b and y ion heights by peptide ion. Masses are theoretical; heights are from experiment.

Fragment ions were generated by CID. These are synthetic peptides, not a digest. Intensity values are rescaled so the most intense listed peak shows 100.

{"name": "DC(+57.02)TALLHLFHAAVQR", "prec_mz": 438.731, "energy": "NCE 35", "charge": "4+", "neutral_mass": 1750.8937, "moz": [152.092, 175.119, 201.627, 237.145, 272.664, 276.065, 303.178, 314.515, 341.193, 360.202, 377.113, 397.896, 402.246, 403.534, 406.192, 414.727, 427.213, 448.150, 450.892, 459.270, 462.734, 471.269, 473.283, 483.915, 492.953, 526.601, 536.268, 539.799, 544.320, 546.296, 561.234, 596.341, 604.798, 640.316, 652.883, 674.318, 675.835, 681.379, 688.401, 738.925, 789.398, 811.377, 818.941, 828.448, 924.461, 941.532, 1071.529], "height": [1, 1, 1, 1, 1, 7, 1, 1, 1, 5, 1, 3, 3, 2, 2, 2, 2, 1, 1, 22, 1, 3, 3, 1, 100, 1, 1, 7, 2, 3, 1, 3, 2, 1, 5, 1, 1, 1, 1, 1, 1, 1, 1, 1, 1, 1, 1], "assignment": ["y2++", "y1", "y3++", "y4++", "y5++", "b2", "y2", "y8+++", "y6++", "y9+++", "b3", "y10+++", "y3", "b10+++", "b7++", "y7++", "b11+++", "b4", "b12+++", "y12+++", "b8++", "y8++", "y4", "b13+++", "y13+++", "b14+++", "b9++", "y9++", "y5", "y14+++", "b5", "y10++", "b10++", "b11++", "y11++", "b6", "b12++", "y6", "y12++", "y13++", "b14++", "b7", "y14++", "y7", "b8", "y8", "b9"]}

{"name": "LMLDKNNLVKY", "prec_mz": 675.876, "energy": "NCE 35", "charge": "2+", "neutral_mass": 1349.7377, "moz": [245.132, 301.173, 310.176, 358.194, 358.216, 409.245, 415.215, 439.758, 471.758, 473.243, 497.272, 521.292, 522.329, 553.814, 585.339, 601.338, 619.334, 636.372, 715.381, 750.414, 829.424, 878.509, 942.508, 993.536, 1041.576, 1106.620, 1169.671, 1237.661], "height": [9, 1, 38, 3, 3, 8, 2, 4, 4, 9, 3, 2, 3, 43, 26, 4, 21, 4, 5, 10, 7, 19, 21, 19, 100, 25, 3, 1], "assignment": ["b2", "b5++", "y2", "b6++", "b3", "y3", "b7++", "y7++", "b8++", "b4", "y8++", "b9++", "y4", "y9++", "b10++", "b5", "y10++", "y5", "b6", "y6", "b7", "y7", "b8", "y8", "b9", "y9", "b10", "y10"]}

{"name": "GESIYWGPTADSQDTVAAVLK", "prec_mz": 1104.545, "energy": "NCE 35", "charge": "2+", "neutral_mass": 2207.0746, "moz": [359.265, 387.187, 430.302, 501.340, 550.251, 600.408, 609.322, 701.456, 708.372, 736.330, 736.883, 793.352, 816.483, 829.923, 890.404, 911.455, 944.541, 967.997, 991.452, 1011.513, 1031.573, 1062.489, 1146.600, 1177.516, 1217.637, 1264.548, 1318.685, 1392.607, 1415.738, 1472.759, 1507.634, 1608.681, 1658.838, 1707.750, 1778.787, 1821.902, 1849.824, 1948.892], "height": [2, 1, 3, 6, 5, 4, 1, 7, 9, 10, 11, 8, 4, 31, 2, 39, 17, 1, 7, 7, 19, 8, 20, 7, 11, 1, 3, 2, 49, 100, 3, 13, 28, 3, 1, 9, 4, 5], "assignment": ["y3", "b4", "y4", "y5", "b5", "y6", "y12++", "y7", "y14++", "b6", "y15++", "b7", "y8", "y16++", "b8", "y17++", "y9", "y18++", "b9", "y19++", "y10", "b10", "y11", "b11", "y12", "b12", "y13", "b13", "y14", "y15", "b14", "b15", "y16", "b16", "b17", "y17", "b18", "b19"]}

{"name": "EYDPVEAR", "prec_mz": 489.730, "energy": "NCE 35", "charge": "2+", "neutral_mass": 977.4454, "moz": [175.119, 237.637, 246.156, 286.164, 293.113, 343.677, 375.199, 408.140, 425.209, 474.267, 505.193, 571.320, 604.261, 686.347, 733.304, 804.341, 849.410], "height": [8, 1, 100, 80, 5, 23, 59, 4, 1, 9, 1, 47, 1, 18, 1, 1, 1], "assignment": ["y1", "y4++", "y2", "y5++", "b2", "y6++", "y3", "b3", "y7++", "y4", "b4", "y5", "b5", "y6", "b6", "b7", "y7"]}

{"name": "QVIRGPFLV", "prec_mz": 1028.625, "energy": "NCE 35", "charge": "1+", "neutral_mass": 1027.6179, "moz": [341.218, 378.239, 475.292, 497.319, 532.313, 554.341, 651.394, 688.414, 798.462, 801.498, 900.567, 911.546], "height": [4, 1, 5, 49, 7, 30, 1, 14, 13, 10, 5, 100], "assignment": ["b3", "y3", "y4", "b4", "y5", "b5", "b6", "y6", "b7", "y7", "y8", "b8"]}

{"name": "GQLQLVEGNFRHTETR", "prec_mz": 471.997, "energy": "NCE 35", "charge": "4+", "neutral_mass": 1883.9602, "moz": [175.119, 186.087, 203.108, 215.110, 253.632, 267.144, 276.167, 299.171, 316.167, 322.162, 354.181, 373.188, 400.212, 405.209, 416.202, 427.230, 449.225, 460.577, 486.920, 506.257, 529.606, 537.274, 540.314, 559.279, 567.301, 570.957, 609.987, 623.800, 639.382, 673.334, 690.363, 729.876, 740.886, 768.425, 793.905, 799.417, 825.446], "height": [1, 8, 1, 1, 1, 1, 1, 3, 1, 1, 1, 2, 1, 1, 3, 1, 7, 1, 10, 1, 19, 1, 1, 3, 100, 1, 1, 9, 1, 1, 1, 8, 1, 1, 1, 1, 1], "assignment": ["y1", "b2", "y3++", "y5+++", "y4++", "y6+++", "y2", "b3", "y7+++", "y5++", "y8+++", "y9+++", "y6++", "y3", "y10+++", "b4", "y11+++", "b12+++", "y12+++", "y4", "y13+++", "b14+++", "b5", "y9++", "y14+++", "b15+++", "y15+++", "y10++", "b6", "y11++", "b12++", "y12++", "b13++", "b7", "y13++", "y6", "b8"]}

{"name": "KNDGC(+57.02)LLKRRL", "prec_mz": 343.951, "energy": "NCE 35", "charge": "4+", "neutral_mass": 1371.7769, "moz": [132.102, 179.590, 191.471, 208.100, 222.656, 229.166, 243.145, 286.703, 310.501, 343.245, 344.658, 358.172, 377.554, 399.787, 415.568, 444.304, 465.247, 479.803, 508.313, 543.298, 565.827, 575.224, 622.848, 685.483, 688.308, 801.392, 958.598], "height": [1, 1, 1, 1, 1, 1, 1, 1, 1, 2, 1, 4, 5, 100, 58, 1, 1, 18, 23, 1, 8, 2, 1, 1, 1, 1, 1], "assignment": ["y1", "b3++", "y4+++", "b4++", "y3++", "y5+++", "b2", "y4++", "b8+++", "y5++", "b6++", "b3", "y9+++", "y6++", "y10+++", "y3", "b8++", "y7++", "y8++", "b9++", "y9++", "b5", "y10++", "y5", "b6", "b7", "y7"]}